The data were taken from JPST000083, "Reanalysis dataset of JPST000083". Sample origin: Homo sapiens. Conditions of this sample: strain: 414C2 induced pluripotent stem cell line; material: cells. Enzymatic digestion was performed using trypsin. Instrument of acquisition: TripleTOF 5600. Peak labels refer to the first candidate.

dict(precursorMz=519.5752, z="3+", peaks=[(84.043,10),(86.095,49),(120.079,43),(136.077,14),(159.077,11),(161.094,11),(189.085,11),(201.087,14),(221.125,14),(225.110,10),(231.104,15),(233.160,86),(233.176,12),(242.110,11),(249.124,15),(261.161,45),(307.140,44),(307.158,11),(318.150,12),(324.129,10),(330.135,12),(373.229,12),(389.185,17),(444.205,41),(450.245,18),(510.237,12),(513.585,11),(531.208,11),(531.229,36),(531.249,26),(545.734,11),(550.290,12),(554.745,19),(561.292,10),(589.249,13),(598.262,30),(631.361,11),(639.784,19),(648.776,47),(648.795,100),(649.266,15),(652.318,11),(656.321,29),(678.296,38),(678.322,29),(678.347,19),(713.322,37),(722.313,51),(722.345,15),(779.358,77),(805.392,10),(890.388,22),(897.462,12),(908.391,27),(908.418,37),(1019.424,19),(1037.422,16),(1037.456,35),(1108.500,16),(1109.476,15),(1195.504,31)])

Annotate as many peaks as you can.
84.04 imm(E-H2O); 86.10 imm(L/I); 120.08 imm(F); 159.08 internal SA; 189.09 internal TS; 201.09 internal AE; 249.12 internal FT; 261.16 b2; 307.14 y2; 444.21 y3; 531.23 y4; 545.73 y9-H2O^2; 554.75 y9^2; 589.25 y10-H2O^2; 598.26 y10^2; 639.78 y11-H2O^2; 648.78 y11^2; 678.30 y5; 713.32 y12-H2O^2; 722.31 y12^2; 779.36 y6; 890.39 y7-H2O; 908.39 y7; 1019.42 y8-H2O; 1037.42 y8; 1195.50 y10

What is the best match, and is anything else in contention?
- LFTSAEETFSHC[+57.0215]K (prob. 99%)